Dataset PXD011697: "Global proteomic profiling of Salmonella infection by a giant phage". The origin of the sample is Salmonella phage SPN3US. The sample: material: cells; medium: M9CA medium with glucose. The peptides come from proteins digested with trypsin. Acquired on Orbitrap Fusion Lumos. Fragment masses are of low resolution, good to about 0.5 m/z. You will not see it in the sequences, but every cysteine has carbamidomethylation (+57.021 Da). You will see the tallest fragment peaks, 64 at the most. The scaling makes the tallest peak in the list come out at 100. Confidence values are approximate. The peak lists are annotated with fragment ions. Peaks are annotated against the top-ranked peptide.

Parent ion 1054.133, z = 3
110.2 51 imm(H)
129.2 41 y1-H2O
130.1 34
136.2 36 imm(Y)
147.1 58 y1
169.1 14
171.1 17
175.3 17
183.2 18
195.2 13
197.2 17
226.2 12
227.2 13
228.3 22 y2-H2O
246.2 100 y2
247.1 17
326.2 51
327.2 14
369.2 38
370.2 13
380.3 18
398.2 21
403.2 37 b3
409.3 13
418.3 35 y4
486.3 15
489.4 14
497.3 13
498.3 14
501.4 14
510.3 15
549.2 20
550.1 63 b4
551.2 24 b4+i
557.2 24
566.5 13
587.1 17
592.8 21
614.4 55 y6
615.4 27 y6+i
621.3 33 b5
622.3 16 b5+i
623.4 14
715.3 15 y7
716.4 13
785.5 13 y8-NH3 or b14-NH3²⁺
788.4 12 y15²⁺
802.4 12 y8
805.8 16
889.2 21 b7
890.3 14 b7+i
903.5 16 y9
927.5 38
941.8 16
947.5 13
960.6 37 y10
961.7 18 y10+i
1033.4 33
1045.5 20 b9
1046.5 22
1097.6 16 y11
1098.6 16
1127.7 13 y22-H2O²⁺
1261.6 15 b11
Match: CMQ[Ammonia-loss]M[Oxidation]AMHGVDTPIDYLNSHGTSTPVGDVK
Chance of being right: 70%